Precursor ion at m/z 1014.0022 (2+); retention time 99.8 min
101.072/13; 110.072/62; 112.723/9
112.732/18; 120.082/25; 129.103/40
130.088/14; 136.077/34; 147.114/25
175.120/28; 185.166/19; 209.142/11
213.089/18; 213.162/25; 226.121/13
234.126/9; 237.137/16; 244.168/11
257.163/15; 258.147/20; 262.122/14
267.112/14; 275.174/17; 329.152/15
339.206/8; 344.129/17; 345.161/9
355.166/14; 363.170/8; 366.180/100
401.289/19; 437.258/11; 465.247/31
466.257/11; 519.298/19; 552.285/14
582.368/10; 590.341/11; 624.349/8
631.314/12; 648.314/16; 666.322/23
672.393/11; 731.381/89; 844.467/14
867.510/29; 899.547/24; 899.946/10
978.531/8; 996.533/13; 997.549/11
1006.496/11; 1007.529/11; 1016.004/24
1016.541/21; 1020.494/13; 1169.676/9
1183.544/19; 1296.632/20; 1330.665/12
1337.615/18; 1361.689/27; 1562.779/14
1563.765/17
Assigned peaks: {"147.114": "y1", "275.174": "y2", "519.298": "y4", "731.381": "y6", "844.467": "y7", "1007.529": "y8", "1361.689": "y11", "1562.779": "y13", "899.946": "y15²⁺", "366.180": "b3", "465.247": "b4", "552.285": "b5", "666.322": "b6", "1183.544": "b10", "1296.632": "b11", "129.103": "y1-H2O", "130.088": "y1-NH3", "257.163": "y2-H2O", "258.147": "y2-NH3", "648.314": "b6-H2O", "209.142": "internal HV-CO", "213.089": "internal PD", "237.137": "internal HV", "267.112": "internal EH", "344.129": "internal PDM", "355.166": "internal PEQ", "631.314": "internal PEQYI", "101.072": "imm. Q", "110.072": "imm. H", "136.077": "imm. Y"}
Suggested sequence: VEHVSNPEQYIPDMLQK
Conf.: 0.99
Modified residues: none; Mass error: +3.4 ppm; Backbone bonds with an ion: 11 of 16; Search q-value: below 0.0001; Protein match: Nucleolar GTP-binding protein 2 (NOG2, A0A1D8PQ82); Position in protein: 390-406; Species: Candida albicans; Order taken from the database: V1-E2, P7-Q9, P12-D13, M14-L15

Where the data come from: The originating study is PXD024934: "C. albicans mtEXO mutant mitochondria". Taxon: Candida albicans. Sample details: material: isolated mitochondria; extract: FASP trypsin digest. Proteins were subjected to digestion with trypsin. Spectra from LTQ Orbitrap Elite, fragmentation method HCD.